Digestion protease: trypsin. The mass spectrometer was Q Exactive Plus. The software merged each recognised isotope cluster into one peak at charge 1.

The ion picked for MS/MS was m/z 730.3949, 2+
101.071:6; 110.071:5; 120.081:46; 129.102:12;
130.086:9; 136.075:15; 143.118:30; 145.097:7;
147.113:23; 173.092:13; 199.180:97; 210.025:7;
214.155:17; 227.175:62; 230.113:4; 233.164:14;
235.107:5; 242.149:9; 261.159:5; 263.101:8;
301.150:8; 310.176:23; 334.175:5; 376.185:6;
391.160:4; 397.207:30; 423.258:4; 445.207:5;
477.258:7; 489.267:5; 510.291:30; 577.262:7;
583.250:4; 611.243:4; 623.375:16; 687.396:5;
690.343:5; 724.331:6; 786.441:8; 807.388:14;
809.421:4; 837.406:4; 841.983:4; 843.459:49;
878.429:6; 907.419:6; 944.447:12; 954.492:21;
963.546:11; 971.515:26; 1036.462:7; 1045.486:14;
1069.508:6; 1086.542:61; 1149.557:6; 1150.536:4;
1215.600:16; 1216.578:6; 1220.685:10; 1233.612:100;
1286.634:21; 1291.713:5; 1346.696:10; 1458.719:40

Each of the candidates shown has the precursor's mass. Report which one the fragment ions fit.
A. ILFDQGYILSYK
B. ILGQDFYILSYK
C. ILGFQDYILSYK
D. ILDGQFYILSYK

A fits best.

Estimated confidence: 0.99
Peak assignments: 101.071 immonium Q, 120.081 immonium F, 129.102 y1-H2O, 130.086 y1-NH3, 136.075 immonium Y, 147.113 y1, 199.180 a2, 227.175 b2, 233.164 LF-CO internal, 235.107 FD-CO internal, 261.159 LF internal, 263.101 FD internal, 310.176 y2, 334.175 GYI internal, 376.185 LFD internal, 391.160 FDQ internal, 397.207 y3, 477.258 y8-H2O++, 489.267 b4, 510.291 y4, 623.375 y5, 786.441 y6, 809.421 a7, 837.406 b7, 843.459 y7, 954.492 y8-NH3, 971.515 y8, 1069.508 y9-NH3, 1086.542 y9, 1215.600 y10-H2O, 1216.578 y10-NH3, 1233.612 y10, 1346.696 y11